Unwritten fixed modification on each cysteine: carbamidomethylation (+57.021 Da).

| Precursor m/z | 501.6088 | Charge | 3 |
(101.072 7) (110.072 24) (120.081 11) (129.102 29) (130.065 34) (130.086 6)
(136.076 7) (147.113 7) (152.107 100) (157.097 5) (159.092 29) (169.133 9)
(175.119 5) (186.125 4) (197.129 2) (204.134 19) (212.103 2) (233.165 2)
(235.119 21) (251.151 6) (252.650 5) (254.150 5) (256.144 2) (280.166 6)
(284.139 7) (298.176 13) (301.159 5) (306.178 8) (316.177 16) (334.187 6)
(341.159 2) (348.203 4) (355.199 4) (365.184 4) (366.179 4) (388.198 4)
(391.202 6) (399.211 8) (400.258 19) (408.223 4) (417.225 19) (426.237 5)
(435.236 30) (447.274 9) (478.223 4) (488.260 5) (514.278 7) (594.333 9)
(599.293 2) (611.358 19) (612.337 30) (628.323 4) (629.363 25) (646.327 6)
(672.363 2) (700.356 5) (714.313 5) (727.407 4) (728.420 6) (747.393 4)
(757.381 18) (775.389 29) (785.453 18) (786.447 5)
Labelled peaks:
y1 +K 147.113
y2 +G 204.134
y3 +K[+68.0262] 400.258
y5 +QT 629.363
y7 +GV 785.453
b2 +HP 235.119
b3 +V 334.187
b4 +T 435.236
b7 +PWG 775.389
b7(2+) 388.198
y1-H2O 129.102
y1-NH3 130.086
y2-H2O 186.125
y5-H2O 611.358
y5-NH3 612.337
y5-H2O(2+) 306.178
b3-H2O 316.177
b4-H2O 417.225
b5-H2O 514.278
b6-H2O 700.356
b7-H2O 757.381
a7 747.393
int(GV) 157.097
int(PV-CO) 169.133
int(PV) 197.129
int(K[+68.0262]G) 254.150
int(PW-CO) 256.144
int(TK[+68.0262]-H2O) 280.166
int(PW) 284.139
int(TK[+68.0262]) 298.176
int(PWG) 341.159
int(TK[+68.0262]G) 355.199
int(QTK[+68.0262]-H2O) 408.223
int(QTK[+68.0262]) 426.237
immonium Q 101.072
immonium H 110.072
immonium W 159.092
ID: HPVTPWGVQTK[+68.0262]GK (0.99)
Modified residues: crotonylation on K11
Matched intensity: 64%
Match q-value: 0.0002
Protein: Large ribosomal subunit protein uL2 (rplB, P60424)
Protein positions: 243-255
Organism: Escherichia coli
Residues the ladder does not order: H1-P2, P5-W6, Q9-T10

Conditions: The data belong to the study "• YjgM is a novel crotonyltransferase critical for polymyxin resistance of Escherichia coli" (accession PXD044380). Source species: Escherichia coli. The study asks whether lysine crotonylation occurs in Escherichia coli and how the crotonyltransferase YjgM affects polymyxin resistance through crotonylation of PmrA. Crotonylated peptides were enriched from whole-cell protein digests and analysed by LC-MS/MS. Only one wild-type run is deposited here. Conditions of this sample: material: whole-cell protein; genotype: wild type; extract: crotonyl-lysine peptide enrichment. The protease here was trypsin. The instrument was Q Exactive, and the fragmentation method was HCD.